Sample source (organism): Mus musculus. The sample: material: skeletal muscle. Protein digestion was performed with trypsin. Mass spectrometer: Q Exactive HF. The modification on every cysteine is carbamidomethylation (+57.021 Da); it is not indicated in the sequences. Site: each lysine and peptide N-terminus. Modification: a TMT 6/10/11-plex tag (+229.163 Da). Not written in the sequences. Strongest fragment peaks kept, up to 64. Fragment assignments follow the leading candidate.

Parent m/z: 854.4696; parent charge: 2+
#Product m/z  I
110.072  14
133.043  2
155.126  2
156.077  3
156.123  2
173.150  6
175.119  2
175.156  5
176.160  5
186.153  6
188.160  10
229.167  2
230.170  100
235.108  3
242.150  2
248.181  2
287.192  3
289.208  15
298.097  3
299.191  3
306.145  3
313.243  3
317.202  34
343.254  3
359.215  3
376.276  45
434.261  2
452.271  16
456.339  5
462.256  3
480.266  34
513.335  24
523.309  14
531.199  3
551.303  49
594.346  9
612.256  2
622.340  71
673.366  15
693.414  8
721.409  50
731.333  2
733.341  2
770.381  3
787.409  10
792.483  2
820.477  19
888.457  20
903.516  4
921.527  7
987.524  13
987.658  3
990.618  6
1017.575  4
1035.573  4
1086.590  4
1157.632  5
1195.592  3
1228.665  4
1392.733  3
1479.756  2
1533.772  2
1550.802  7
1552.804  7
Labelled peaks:
110.072 imm H
133.043 imm C(cam)
230.170 tag ion
235.108 internal YA
242.150 internal AAV
289.208 a1
298.097 internal CH
306.145 internal YAA
317.202 b1
376.276 y1
452.271 a2
462.256 b2-H2O
480.266 b2
513.335 y2
523.309 a3
551.303 b3
594.346 a4
622.340 b4
673.366 y3
693.414 a5
721.409 b5
770.381 y4-NH3
787.409 y4
792.483 a6
820.477 b6
888.457 y5
903.516 b7-H2O
921.527 b7
987.524 y6
1035.573 b8
1086.590 y7
1157.632 y8
1195.592 b9
1228.665 y9
Sequence: SYAAVVTNCHK (99%)
Modifications: only the fixed ones
Chemical formula: C69[13C]8H124N18[15N]2O21S
Bond coverage: 10 of 10
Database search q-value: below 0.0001